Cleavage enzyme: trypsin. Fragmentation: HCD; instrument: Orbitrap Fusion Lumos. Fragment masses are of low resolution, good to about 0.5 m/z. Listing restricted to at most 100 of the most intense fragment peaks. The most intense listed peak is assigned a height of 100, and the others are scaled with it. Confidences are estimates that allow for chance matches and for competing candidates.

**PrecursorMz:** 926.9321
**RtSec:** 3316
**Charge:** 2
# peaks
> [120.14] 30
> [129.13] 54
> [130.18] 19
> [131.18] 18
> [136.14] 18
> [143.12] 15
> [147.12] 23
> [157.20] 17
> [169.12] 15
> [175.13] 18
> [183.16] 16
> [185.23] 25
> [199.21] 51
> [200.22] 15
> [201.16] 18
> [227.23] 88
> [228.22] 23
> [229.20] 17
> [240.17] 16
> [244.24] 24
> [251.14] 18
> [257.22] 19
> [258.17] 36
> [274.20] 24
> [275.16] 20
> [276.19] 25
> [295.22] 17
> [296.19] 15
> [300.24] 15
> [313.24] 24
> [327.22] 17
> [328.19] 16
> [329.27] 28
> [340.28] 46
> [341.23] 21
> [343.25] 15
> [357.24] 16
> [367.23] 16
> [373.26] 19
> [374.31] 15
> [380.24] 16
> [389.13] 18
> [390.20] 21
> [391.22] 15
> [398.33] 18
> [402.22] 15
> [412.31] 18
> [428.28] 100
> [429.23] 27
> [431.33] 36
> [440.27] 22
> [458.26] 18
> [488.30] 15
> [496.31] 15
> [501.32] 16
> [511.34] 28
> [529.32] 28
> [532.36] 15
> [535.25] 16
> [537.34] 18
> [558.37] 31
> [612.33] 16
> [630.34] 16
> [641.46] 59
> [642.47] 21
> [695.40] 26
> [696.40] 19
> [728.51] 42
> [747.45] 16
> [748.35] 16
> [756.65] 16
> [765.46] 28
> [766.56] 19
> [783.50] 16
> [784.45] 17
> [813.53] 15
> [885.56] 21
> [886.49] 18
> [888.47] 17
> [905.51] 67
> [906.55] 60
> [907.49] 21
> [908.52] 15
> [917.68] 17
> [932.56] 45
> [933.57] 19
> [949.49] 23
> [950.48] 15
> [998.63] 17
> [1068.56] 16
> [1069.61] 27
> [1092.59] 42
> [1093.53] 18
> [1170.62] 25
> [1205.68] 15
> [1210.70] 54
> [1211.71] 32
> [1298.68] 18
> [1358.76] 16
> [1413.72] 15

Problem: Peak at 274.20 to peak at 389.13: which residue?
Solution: The separation is 114.93, consistent with aspartate (D) at residue mass 115.03.

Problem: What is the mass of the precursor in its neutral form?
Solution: First m/z − 1.00728, then × 2: 1851.850 Da.

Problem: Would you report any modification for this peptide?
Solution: Yes, the peptide carries carbamidomethylation on C2 and carbamidomethylation on C8.

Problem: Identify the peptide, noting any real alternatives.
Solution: {"IC(+57.02)DGSDLC(+57.02)GFSPLGVQK": "99%"}

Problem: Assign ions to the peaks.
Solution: 120.14 = F immonium; 129.13 = y1-H2O; 147.12 = y1; 257.22 = y2-H2O; 258.17 = y2-NH3; 274.20 = b2; 357.24 = y3-NH3; 374.31 = y3; 389.13 = b3; 428.28 = b4-H2O; 429.23 = b4-H2O iso1; 431.33 = y4; 630.34 = b6-H2O; 641.46 = y6; 642.47 = y6 iso1; 728.51 = y7; 932.56 = y9; 933.57 = y9 iso1; 1092.59 = y10; 1093.53 = y10 iso1; 1205.68 = y11